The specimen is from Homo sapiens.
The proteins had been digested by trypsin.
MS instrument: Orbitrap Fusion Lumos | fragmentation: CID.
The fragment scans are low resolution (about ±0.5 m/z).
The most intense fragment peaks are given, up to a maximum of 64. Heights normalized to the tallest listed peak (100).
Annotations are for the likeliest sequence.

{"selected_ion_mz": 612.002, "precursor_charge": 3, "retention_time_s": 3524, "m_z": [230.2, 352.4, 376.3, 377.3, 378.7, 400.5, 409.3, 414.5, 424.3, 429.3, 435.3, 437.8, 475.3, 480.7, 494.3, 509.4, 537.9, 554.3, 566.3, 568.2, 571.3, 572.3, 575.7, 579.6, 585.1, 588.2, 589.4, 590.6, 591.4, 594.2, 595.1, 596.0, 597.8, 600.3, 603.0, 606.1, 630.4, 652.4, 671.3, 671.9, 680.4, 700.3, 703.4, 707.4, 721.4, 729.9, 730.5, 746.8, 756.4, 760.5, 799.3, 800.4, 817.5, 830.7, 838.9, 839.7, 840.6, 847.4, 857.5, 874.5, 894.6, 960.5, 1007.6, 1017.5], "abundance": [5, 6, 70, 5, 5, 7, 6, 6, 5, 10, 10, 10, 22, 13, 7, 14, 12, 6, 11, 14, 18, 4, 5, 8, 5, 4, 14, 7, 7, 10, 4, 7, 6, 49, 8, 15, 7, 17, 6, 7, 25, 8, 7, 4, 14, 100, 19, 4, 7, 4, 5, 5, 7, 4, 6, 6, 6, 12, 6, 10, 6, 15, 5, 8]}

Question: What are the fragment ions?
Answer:
376.3  y_1 +K(tmt)
475.3  y_2 +V
589.4  y_3 +N
703.4  y_4 +N
760.5  y_5 +G
817.5  y_6 +G
874.5  y_7 +G
437.8  y_7(2+)
494.3  y_8(2+) +L
603.0  y_10(2+) +GC(cam)
630.4  b_4
847.4  b_6 +GC(cam)
960.5  b_7 +L
480.7  b_7(2+)
1017.5  b_8 +G
509.4  b_8(2+)
537.9  b_9(2+) +G
566.3  b_10(2+) +G
680.4  b_12(2+) +NN
729.9  b_13(2+) +V
571.3  y_3-H2O
800.4  y_6-NH3
857.5  y_7-NH3
721.4  b_13-H2O(2+) or b_13-NH3(2+)
606.1  precursor-H2O(3+)
377.3  y_1 iso1
572.3  y_3-H2O iso1

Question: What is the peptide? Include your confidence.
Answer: (tmt)-SEALGC(cam)LGGGNNVK(tmt), 0.99